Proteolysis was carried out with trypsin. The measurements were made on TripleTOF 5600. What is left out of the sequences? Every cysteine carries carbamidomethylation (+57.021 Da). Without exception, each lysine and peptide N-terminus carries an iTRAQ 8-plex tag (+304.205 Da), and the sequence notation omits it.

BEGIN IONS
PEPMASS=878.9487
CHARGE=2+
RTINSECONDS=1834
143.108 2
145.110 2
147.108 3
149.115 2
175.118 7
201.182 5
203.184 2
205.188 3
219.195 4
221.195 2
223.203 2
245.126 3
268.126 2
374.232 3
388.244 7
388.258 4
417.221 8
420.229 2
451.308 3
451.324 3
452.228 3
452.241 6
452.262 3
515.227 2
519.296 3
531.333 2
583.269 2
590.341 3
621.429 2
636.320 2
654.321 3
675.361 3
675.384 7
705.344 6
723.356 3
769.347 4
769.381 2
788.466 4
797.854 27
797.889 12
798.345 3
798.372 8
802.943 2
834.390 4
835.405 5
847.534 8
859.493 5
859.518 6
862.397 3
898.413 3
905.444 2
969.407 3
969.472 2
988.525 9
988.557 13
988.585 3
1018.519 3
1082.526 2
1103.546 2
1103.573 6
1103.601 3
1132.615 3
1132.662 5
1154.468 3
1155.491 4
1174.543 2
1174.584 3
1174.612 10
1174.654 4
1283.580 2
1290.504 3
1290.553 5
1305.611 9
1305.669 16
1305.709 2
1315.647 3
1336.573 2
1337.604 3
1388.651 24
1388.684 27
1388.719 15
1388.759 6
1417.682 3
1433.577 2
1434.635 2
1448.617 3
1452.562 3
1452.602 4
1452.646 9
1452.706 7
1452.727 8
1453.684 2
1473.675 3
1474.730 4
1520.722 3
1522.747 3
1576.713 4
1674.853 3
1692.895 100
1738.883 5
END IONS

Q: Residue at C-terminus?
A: It is arginine (R).

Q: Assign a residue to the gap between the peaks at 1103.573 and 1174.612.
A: Gap of 71.039 observed, consistent with residue mass 71.037 for alanine (A).

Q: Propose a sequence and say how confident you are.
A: M(ox)MADEALGSGLVSR 0.98

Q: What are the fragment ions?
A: y1 (175.118) | y2-NH3 (245.126) | b1 (452.241) | y5 (531.333) | b3-H2O (636.320) | b3 (654.321) | y7 (675.384) | b4 (769.347) | y8 (788.466) | y9 (859.493) | y10 (988.557) | b7-CH4SO (1018.519) | b7 (1082.526) | y11 (1103.573) | y12 (1174.612) | b10 (1283.580) | y13 (1305.669)

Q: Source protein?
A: Enoyl-CoA hydratase 1 (ECH1, A0ABI8AAK7), residues 224 to 237.

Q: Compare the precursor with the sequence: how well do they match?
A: The m/z calculates to 878.9474, so the error is +1.5 ppm.